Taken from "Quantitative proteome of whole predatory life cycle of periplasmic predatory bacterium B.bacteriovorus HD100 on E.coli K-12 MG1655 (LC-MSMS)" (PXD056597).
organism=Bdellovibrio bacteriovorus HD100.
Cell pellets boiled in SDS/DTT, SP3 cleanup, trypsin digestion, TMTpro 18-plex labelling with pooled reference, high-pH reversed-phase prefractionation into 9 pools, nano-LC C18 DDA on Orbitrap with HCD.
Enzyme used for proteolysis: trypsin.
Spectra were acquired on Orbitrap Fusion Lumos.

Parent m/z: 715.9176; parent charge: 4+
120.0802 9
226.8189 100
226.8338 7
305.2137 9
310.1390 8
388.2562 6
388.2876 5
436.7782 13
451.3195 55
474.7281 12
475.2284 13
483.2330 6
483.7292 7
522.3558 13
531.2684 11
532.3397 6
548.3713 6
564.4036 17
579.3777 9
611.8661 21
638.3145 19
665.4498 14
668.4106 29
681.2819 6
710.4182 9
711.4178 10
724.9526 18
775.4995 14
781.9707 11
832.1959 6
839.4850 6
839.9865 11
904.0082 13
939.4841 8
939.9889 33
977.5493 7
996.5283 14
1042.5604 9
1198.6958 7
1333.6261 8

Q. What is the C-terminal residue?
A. It is lysine (K).

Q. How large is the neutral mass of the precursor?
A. Applying (m/z − 1.00728) × 4 yields 2859.641 Da.

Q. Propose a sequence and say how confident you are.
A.
- [+304.2071]-ELAGDK[+304.2071]IINDEFELTLK[+304.2071] (prob. 0.99)

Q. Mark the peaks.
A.
Imm-F	120.0802
tag ion	305.2137
y1	451.3195
y2	564.4036
b6(2+)	611.8661
y3	665.4498
b7(2+)	668.4106
parent-H2O(4+)	711.4178
b8(2+)	724.9526
b9(2+)	781.9707
b10(2+)	839.4850
b10(2+) iso1	839.9865
b11(2+)	904.0082
b12(2+)	977.5493